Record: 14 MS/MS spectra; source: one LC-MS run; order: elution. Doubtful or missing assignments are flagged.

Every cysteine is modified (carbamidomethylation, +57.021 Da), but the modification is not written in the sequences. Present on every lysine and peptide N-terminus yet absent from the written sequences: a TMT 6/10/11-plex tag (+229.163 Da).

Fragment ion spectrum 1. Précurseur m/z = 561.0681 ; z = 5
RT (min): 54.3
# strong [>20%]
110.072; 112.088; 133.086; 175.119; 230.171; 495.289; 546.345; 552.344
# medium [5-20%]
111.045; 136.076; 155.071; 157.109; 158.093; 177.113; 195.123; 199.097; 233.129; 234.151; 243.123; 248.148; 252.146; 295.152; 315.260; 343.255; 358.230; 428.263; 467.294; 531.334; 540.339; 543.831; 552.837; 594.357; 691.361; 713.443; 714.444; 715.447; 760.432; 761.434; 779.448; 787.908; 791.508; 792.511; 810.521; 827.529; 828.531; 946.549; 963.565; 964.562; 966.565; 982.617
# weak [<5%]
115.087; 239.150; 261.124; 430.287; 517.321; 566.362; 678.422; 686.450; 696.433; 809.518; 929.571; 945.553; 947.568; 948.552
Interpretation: AGHVPYCDPCKGPNGHS[+79.9663]PGVR picked at isotope +1
ID confidence: 25%
Other contenders: AGHVPY[+79.9663]CDPCKGPN[+0.9840]GHSPGVR, probability 20%
Precursor neutral mass: 2800.304 Da (M+1 peak)
Annotated peaks, assuming the first: immonium H = 110.07; immonium R-NH3 = 112.09; immonium Y = 136.08; y1-H2O = 157.11; y1-NH3 = 158.09; y1 = 175.12; intact tag = 230.17; b3 2+ = 248.15; b2 = 358.23; y4 = 428.26; a3 = 467.29; b3 = 495.29; a4 = 566.36; b4 = 594.36; y7-H3PO4 = 691.36

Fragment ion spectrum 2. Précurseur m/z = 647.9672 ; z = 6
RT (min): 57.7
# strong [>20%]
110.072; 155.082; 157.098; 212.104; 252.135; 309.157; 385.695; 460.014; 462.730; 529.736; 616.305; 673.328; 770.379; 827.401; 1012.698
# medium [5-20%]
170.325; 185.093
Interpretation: RDSDM[+15.9949]ASHIQQPGGHGNPGPAPSPS[+79.9663]PGPGPGPGASER picked at isotope +1
ID confidence: 25%
Other contenders: RDSDM[+15.9949]ASHIQQPGGHGNPGPAPS[+79.9663]PSPGPGPGPGASER picked at isotope +1, probability 20%; RDSDM[+15.9949]AS[+79.9663]HIQQPGGHGNPGPAPSPSPGPGPGPGASER picked at isotope +1, probability 5%
The doubt is over which residue is modified.
Precursor neutral mass: 3881.760 Da (M+1 peak)
Annotated peaks, assuming the first: immonium H = 110.07; internal PG = 155.08; internal PS-CO = 157.10; internal PS = 185.09; internal NP = 212.10; internal PGP = 252.14; internal PGPG = 309.16; y8 2+ = 385.70; y10 2+ = 462.73; y6 = 616.31; y7 = 673.33; y8 = 770.38; y9 = 827.40

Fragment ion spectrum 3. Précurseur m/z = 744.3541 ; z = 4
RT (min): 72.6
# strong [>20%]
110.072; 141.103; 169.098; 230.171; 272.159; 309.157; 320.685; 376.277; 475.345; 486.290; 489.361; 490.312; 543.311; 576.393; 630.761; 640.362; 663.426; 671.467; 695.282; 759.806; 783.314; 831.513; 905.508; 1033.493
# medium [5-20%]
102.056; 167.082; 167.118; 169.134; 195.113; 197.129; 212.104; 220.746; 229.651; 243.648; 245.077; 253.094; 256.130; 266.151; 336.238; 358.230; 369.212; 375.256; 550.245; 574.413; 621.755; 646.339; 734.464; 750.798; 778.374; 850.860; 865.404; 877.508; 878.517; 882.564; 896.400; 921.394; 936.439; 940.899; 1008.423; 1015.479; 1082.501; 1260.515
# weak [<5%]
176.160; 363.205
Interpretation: QQGPPPAPANDS[+79.9663]DNEEDAPASSLK picked at isotope +1
ID confidence: 75%
Other contenders: QQGPPPAPAN[+0.9840]DS[+79.9663]DNEEDAPASSLK, probability 10%; QQGPPPAPANDS[+79.9663]DN[+0.9840]EEDAPASSLK, probability 5%
The 1 Da shift has two readings: isotope or deamidation.
From protein: Protein TANC1 (Tanc1, Q0VGY8)
Precursor neutral mass: 2973.387 Da (M+1 peak)
Annotated peaks, assuming the first: immonium E = 102.06; intact tag = 230.17; internal PAS = 256.13; internal PPA = 266.15; b1 = 358.23; internal PPPA = 363.21; y1 = 376.28; b2 = 486.29; y2 = 489.36; b3 = 543.31; y3 = 576.39; b4 = 640.36; y4 = 663.43; y5 = 734.46; y6 = 831.51; a7 = 877.51; a7 isotope = 878.52; b7 = 905.51

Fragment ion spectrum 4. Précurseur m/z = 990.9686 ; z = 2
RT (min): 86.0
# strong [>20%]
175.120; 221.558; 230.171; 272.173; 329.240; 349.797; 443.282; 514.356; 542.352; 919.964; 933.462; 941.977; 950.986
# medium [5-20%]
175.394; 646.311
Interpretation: VNVPEES[+79.9663]RN[+0.9840]GETSPR
ID confidence: 50%
Other contenders: VNVPEESRNGETS[+79.9663]PR picked at isotope +1, probability 35%
From protein: Gamma-adducin (Add3, Q9QYB5)
Precursor neutral mass: 1979.923 Da
Annotated peaks, assuming the first: y1 = 175.12; intact tag = 230.17; y2 = 272.17; b1 = 329.24; b2 = 443.28; a3 = 514.36; b3 = 542.35; prec-H3PO4 2+ = 941.98

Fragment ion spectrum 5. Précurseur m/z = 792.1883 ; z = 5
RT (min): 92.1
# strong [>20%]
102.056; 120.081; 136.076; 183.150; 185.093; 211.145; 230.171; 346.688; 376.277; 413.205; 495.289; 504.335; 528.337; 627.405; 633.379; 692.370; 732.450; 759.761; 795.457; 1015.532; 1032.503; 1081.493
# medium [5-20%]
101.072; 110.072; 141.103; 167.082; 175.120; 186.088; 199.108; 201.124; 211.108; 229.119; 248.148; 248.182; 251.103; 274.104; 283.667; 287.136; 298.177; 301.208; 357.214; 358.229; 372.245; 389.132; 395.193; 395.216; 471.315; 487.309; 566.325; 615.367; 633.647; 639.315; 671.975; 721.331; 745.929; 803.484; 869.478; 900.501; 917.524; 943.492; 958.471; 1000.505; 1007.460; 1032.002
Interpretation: QHAGS[+79.9663]PPTDM[+15.9949]RPAPTSGFPISDYTTTNAVEQK picked at isotope +1
ID confidence: 65%
Other contenders: QHAGS[+79.9663]PPTDM[+15.9949]RPAPTSGFPISDYTTTN[+0.9840]AVEQK, probability 20%
The 1 Da shift has two readings: isotope or deamidation.
From protein: Multiple PDZ domain protein (Mpdz, Q8VBX6)
Precursor neutral mass: 3955.905 Da (M+1 peak)
Annotated peaks, assuming the first: immonium Q = 101.07; immonium E = 102.06; immonium H = 110.07; immonium F = 120.08; immonium Y = 136.08; internal PI-CO = 183.15; internal NA = 186.09; internal PT = 199.11; internal IS = 201.12; internal VE-H2O = 211.11; internal PI = 211.15; internal VE = 229.12; intact tag = 230.17; b2 2+ = 248.15; b3 2+ = 283.67; internal TNA = 287.14; internal PIS = 298.18; b5-H3PO4 2+ = 346.69; b1 = 358.23; y1 = 376.28; b6-H3PO4 2+ = 395.22; internal PISD = 413.21; y2-NH3 = 487.31; b2 = 495.29; y2 = 504.34; b3 = 566.33; y3-H2O = 615.37; y3 = 633.38; b17 3+ = 671.98; y10 2+ = 692.37; y4 = 732.45; y5 = 803.48; y6-NH3 = 900.50; y6 = 917.52; b17-H3PO4 2+ = 958.47; y16 2+ = 1000.51; b17 2+ = 1007.46; b18-H3PO4 2+ = 1032.00; b18-H3PO4 2+ isotope = 1032.50

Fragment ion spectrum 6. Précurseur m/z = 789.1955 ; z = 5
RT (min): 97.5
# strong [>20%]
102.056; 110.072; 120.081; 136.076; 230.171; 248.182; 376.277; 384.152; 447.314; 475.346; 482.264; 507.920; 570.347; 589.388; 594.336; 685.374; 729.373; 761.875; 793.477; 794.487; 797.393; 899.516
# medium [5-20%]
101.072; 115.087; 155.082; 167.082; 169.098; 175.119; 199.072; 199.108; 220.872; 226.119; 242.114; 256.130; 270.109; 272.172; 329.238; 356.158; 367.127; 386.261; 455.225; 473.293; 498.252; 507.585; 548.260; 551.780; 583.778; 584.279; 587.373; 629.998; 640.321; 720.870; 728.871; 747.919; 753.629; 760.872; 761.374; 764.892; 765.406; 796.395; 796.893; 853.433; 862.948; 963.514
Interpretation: VSGPDPKPGSNCS[+79.9663]PAQSALSEVSSVPTNGM[+15.9949]AK picked at isotope +2
ID confidence: 45%
Other contenders: VSGPDPKPGSNCSPAQS[+79.9663]ALSEVSSVPTNGM[+15.9949]AK picked at isotope +2, probability 10%; VSGPDPKPGSNCSPAQSALSEVS[+79.9663]SVPTNGM[+15.9949]AK picked at isotope +2, probability 10%; VSGPDPKPGSNCSPAQSALS[+79.9663]EVSSVPTNGM[+15.9949]AK picked at isotope +2, probability 5%
The doubt is over which residue is modified.
Precursor neutral mass: 3940.941 Da (M+2 peak)
Annotated peaks, assuming the first: immonium Q = 101.07; immonium E = 102.06; intact tag = 230.17; internal SGP = 242.11; internal GPD = 270.11; b1 = 329.24; internal PGSN = 356.16; y1 = 376.28; y2 = 447.31; internal PAQSA = 455.23; b3 = 473.29; y7 2+ = 482.26; b4 = 570.35; y4-CH4SO = 587.37; b5 = 685.37; b11 2+ = 747.92; y7-CH4SO = 899.52; y7 = 963.51

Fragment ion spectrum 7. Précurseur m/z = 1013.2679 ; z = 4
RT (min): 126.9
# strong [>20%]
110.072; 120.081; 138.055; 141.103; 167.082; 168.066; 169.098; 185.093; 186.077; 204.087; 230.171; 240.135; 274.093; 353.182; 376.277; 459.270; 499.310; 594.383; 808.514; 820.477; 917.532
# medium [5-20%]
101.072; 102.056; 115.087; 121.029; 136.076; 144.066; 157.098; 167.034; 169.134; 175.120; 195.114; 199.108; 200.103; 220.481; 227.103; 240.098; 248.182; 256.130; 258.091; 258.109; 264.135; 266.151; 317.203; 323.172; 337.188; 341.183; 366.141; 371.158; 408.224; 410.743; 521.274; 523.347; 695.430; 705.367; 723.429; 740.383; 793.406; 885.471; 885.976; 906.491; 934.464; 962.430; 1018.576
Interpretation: SLS[+79.9663]PVLPAAHGSAPASDPCFPAPSPAPAATPPEAFK picked at isotope +1
ID confidence: 90%
Chemical formula: C175[13C]8H281N42[15N]2O55PS
Intensity explained: 55%
From protein: Rho guanine nucleotide exchange factor 18 (Arhgef18, Q6P9R4)
Precursor neutral mass: 4049.042 Da (M+1 peak)
Residues the ladder does not order: L2-V5, P7-D17, P18-A29
Annotated peaks: immonium E = 102.06; immonium H = 110.07; immonium F = 120.08; intact tag = 230.17; internal PAA = 240.14; internal SAP = 256.13; internal PAP = 266.15; b1 = 317.20; internal PAPA = 337.19; internal PAAT = 341.18; internal PAPS = 353.18; internal PASD = 371.16; y1 = 376.28; internal PAPAA = 408.22; y5 2+ = 410.74; y6 2+ = 459.27; b3-H3PO4 = 499.31; internal PAPSPA = 521.27; y2 = 523.35; y3 = 594.38; b5-H3PO4 = 695.43; y4 = 723.43; b13-H2O 2+ = 740.38; b5 = 793.41; b6-H3PO4 = 808.51; y5 = 820.48; b17-H3PO4 2+ = 885.47; b17-H3PO4 2+ isotope = 885.98; b6 = 906.49; y6 = 917.53; b17 2+ = 934.46; y7 = 1018.58

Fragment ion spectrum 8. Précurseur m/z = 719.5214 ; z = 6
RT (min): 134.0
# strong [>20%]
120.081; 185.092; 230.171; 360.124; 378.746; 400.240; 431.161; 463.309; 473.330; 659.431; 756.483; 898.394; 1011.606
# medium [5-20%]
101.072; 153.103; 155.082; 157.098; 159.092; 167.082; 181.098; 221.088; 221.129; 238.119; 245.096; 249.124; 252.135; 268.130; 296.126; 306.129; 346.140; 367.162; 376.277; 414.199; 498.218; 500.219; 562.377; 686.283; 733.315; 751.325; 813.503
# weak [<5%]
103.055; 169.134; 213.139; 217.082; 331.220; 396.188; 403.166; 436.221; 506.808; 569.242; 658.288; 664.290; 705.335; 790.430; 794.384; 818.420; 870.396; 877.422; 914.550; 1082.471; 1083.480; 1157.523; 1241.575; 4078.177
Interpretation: TS[+79.9663]PSSFPSPSTQPPGPSWTATFDTVPM[+15.9949]DAPTGPPVSK picked at isotope +1
ID confidence: 85%
Chemical formula: C184[13C]8H291N42[15N]2O64PS
Intensity explained: 77%
From protein: Serine/threonine-protein phosphatase 6 regulatory subunit 1 (Ppp6r1, Q7TSI3)
Precursor neutral mass: 4311.085 Da (M+1 peak)
Residues the ladder does not order: P3-A29
Annotated peaks: immonium Q = 101.07; immonium F = 120.08; internal PG = 155.08; internal PS-CO = 157.10; immonium W = 159.09; internal PS-H2O = 167.08; internal PS = 185.09; internal DT = 217.08; internal TF-CO = 221.13; intact tag = 230.17; internal PM[+15.9949] = 245.10; internal TF = 249.12; internal PPG = 252.14; b1 = 331.22; internal PM[+15.9949]D = 360.12; y1 = 376.28; y5 2+ = 378.75; b2-H3PO4 = 400.24; internal PSTQ = 414.20; internal PM[+15.9949]DA = 431.16; internal PPGPS = 436.22; y2 = 463.31; b2 = 498.22; y3 = 562.38; y4 = 659.43; b4-H2O = 664.29; b5-H2O = 751.33; y5 = 756.48; y6 = 813.50; b6-H3PO4 = 818.42; b6-H2O = 898.39; y7 = 914.55; y8 = 1011.61; b8-H2O = 1082.47; b8-H2O isotope = 1083.48

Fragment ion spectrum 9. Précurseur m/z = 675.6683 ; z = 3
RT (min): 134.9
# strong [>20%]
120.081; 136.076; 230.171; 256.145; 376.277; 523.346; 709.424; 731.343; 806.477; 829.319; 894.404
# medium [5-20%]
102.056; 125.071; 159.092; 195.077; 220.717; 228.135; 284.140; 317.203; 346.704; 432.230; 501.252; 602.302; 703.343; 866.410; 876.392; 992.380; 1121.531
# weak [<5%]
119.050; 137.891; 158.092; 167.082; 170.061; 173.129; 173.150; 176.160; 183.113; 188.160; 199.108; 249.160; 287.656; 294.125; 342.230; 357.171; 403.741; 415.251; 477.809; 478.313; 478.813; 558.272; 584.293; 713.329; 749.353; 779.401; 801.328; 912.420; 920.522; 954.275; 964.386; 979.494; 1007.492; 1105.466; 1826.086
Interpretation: SN[+0.9840]STEY[+79.9663]LNPWFK
ID confidence: 80%
Precursor neutral mass: 2023.983 Da
Annotated peaks: immonium E = 102.06; immonium F = 120.08; immonium Y = 136.08; immonium W = 159.09; internal LN = 228.14; intact tag = 230.17; internal PW-CO = 256.15; internal PW = 284.14; b1 = 317.20; y3-NH3 2+ = 346.70; y1 = 376.28; y4 2+ = 403.74; b2 = 432.23; b3-H2O = 501.25; y2 = 523.35; b4-H2O = 602.30; y8 2+ = 703.34; y3 = 709.42; b5-H2O = 731.34; b5 = 749.35; y4 = 806.48; y5 = 920.52; a6 = 964.39; b6 = 992.38; b7 = 1105.47

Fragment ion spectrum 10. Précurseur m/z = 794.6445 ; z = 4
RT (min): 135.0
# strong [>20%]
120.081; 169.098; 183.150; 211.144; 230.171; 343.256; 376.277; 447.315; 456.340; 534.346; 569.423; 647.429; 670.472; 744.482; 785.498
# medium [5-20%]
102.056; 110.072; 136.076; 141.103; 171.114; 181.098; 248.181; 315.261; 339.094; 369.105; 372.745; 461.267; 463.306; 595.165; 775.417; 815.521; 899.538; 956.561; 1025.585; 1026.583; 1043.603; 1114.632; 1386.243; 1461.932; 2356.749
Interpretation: LILTDNGSAPT[+79.9663]FCSDDEDVAPLSAK picked at isotope +1
ID confidence: 50%
Other contenders: LILTDNGSAPTFCS[+79.9663]DDEDVAPLSAK picked at isotope +1, probability 45%
The doubt is over which residue is modified.
From protein: Protein FAM193A (Fam193a, Q8CGI1)
Precursor neutral mass: 3174.549 Da (M+1 peak)
Annotated peaks, assuming the first: immonium E = 102.06; immonium F = 120.08; internal AP-CO = 141.10; internal AP = 169.10; internal VA = 171.11; internal PL-CO = 183.15; internal PL = 211.14; intact tag = 230.17; a1 = 315.26; b1 = 343.26; y5 2+ = 372.75; y1 = 376.28; y2 = 447.32; b2 = 456.34; y3 = 534.35; b3 = 569.42; y4 = 647.43; b4 = 670.47; y5 = 744.48; b5 = 785.50; y6 = 815.52; b6 = 899.54; b7 = 956.56; b8-H2O = 1025.59; b8-H2O isotope = 1026.58; b8 = 1043.60; b9 = 1114.63

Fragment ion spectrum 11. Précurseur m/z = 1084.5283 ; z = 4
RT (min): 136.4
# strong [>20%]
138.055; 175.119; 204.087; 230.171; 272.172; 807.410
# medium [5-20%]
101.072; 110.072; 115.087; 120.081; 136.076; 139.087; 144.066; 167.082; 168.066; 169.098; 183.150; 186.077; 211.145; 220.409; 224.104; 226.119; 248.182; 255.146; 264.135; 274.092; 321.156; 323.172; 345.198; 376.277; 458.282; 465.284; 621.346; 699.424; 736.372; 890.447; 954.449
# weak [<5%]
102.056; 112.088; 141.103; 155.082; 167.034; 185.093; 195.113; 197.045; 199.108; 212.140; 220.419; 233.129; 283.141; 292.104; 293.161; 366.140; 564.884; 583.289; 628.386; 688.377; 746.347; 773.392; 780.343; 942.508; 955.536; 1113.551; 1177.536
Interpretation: DLYDAM[+15.9949]PGSPPQGLPPQPYPIATHGGS[+79.9663]IQYIPFDDPR picked at isotope +2
ID confidence: 30%
Other contenders: DLYDAM[+15.9949]PGS[+79.9663]PPQGLPPQPYPIATHGGSIQYIPFDDPR picked at isotope +2, probability 20%; DLYDAM[+15.9949]PGSPPQGLPPQPYPIATHGGSIQY[+79.9663]IPFDDPR picked at isotope +2, probability 15%; DLYDAM[+15.9949]PGSPPQGLPPQPYPIAT[+79.9663]HGGSIQYIPFDDPR picked at isotope +2, probability 15%
The doubt is over which residue is modified.
Precursor neutral mass: 4334.084 Da (M+2 peak)
Annotated peaks, assuming the first: immonium Q = 101.07; immonium H = 110.07; immonium R-NH3 = 112.09; immonium F = 120.08; immonium Y = 136.08; internal PG = 155.08; internal SP-H2O = 167.08; y1 = 175.12; internal LP-CO = 183.15; internal SP = 185.09; internal PP = 195.11; internal LP = 211.15; internal PQ = 226.12; intact tag = 230.17; y2-NH3 = 255.15; y2 = 272.17; internal PQG = 283.14; internal PPQ = 323.17; b1 = 345.20; b2 = 458.28; internal PPQPY = 583.29; b3 = 621.35; b4 = 736.37; y6 = 746.35; b5 = 807.41; b6-CH4SO = 890.45; b6 = 954.45; y20-H3PO4 2+ = 1113.55; b9-H2O = 1177.54

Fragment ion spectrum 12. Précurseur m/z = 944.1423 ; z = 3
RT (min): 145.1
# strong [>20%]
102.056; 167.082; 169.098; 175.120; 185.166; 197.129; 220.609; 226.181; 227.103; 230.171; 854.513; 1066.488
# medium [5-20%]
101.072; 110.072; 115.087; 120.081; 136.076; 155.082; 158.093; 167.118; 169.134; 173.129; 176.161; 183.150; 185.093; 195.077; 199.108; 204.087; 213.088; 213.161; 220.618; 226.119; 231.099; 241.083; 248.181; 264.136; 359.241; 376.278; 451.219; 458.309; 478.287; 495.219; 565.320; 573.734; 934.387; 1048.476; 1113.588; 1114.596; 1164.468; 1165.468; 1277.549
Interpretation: TFSS[+79.9663]SDTELLVLN[+0.9840]GSDPVAEVAIR
ID confidence: 40%
Other contenders: TFSS[+79.9663]SDTELLVLNGSDPVAEVAIR picked at isotope +1, probability 30%; TFSSS[+79.9663]DTELLVLNGSDPVAEVAIR picked at isotope +1, probability 15%
From protein: C2 domain-containing protein 2 (C2cd2, E9Q3C1)
Precursor neutral mass: 2829.405 Da
Annotated peaks, assuming the first: immonium E = 102.06; immonium F = 120.08; y1-NH3 = 158.09; y1 = 175.12; intact tag = 230.17; y3 = 359.24; y4 = 458.31; b2 = 478.29; b3 = 565.32; y8 = 854.51; b8-H3PO4 = 1066.49; y11 = 1113.59; y11 isotope = 1114.60; b8 = 1164.47; b8 isotope = 1165.47; b9 = 1277.55

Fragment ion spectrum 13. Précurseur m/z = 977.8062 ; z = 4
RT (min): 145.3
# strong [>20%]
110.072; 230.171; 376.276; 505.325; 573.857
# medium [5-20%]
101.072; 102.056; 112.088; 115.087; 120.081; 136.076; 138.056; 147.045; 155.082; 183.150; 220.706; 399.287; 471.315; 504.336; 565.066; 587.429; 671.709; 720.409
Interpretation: KPLPDHVSIVEPKDEILPTT[+79.9663]PISEQK picked at isotope +1
ID confidence: 50%
Other contenders: KPLPDHVSIVEPKDEILPT[+79.9663]TPISEQK picked at isotope +1, probability 20%; KPLPDHVS[+79.9663]IVEPKDEILPTTPISEQK picked at isotope +1, probability 15%
The doubt is over which residue is modified.
From protein: Small ribosomal subunit protein uS3 (Rps3, P62908)
Precursor neutral mass: 3907.196 Da (M+1 peak)
Annotated peaks, assuming the first: immonium Q = 101.07; immonium E = 102.06; immonium H = 110.07; intact tag = 230.17; y1 = 376.28; b3 2+ = 399.29; y2 = 504.34; b5 2+ = 505.33; b6 2+ = 573.86; b1 = 587.43; y4 = 720.41

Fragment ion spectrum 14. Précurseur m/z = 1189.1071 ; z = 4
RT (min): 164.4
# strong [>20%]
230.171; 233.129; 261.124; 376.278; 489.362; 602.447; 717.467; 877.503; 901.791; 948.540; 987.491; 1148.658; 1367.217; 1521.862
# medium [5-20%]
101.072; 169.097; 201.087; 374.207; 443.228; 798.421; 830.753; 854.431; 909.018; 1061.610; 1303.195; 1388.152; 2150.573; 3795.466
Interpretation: T[+79.9663]SDSKEEIKEPESFN[+0.9840]AAAQEAEAPYISIACDLIK picked at isotope +1
ID confidence: 55%
Other contenders: T[+79.9663]SDSKEEIKEPESFNAAAQEAEAPYISIACDLIK picked at isotope +2, probability 10%; T[+79.9663]SDSKEEIKEPESFNAAAQ[+0.9840]EAEAPYISIACDLIK picked at isotope +1, probability 10%; TS[+79.9663]DSKEEIKEPESFNAAAQEAEAPYISIACDLIK picked at isotope +2, probability 5%
From protein: Reticulon-4 (Rtn4, Q99P72)
Precursor neutral mass: 4752.399 Da (M+1 peak)
Annotated peaks, assuming the first: immonium Q = 101.07; internal AP = 169.10; internal EA = 201.09; intact tag = 230.17; internal PY-CO = 233.13; internal PY = 261.12; internal PYI = 374.21; y1 = 376.28; y2 = 489.36; y3 = 602.45; y4 = 717.47; b15 3+ = 830.75; b16 3+ = 854.43; y5 = 877.50; b18 3+ = 901.79; b10-H3PO4 2+ = 909.02; y6 = 948.54; b20 3+ = 987.49; y8 = 1148.66; b18-H3PO4 2+ = 1303.20; b19-H3PO4 2+ = 1367.22; y11 = 1521.86

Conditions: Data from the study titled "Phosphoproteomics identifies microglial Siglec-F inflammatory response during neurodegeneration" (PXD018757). The sample under study is from Mus musculus. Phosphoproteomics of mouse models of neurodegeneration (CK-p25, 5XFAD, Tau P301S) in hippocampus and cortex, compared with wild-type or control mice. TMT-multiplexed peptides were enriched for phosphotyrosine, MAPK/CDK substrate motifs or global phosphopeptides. Conditions of this sample: method: TMT labelled, phosphopeptide enrichment, LC-MS/MS. Proteins were digested with trypsin. Dissociation method: HCD.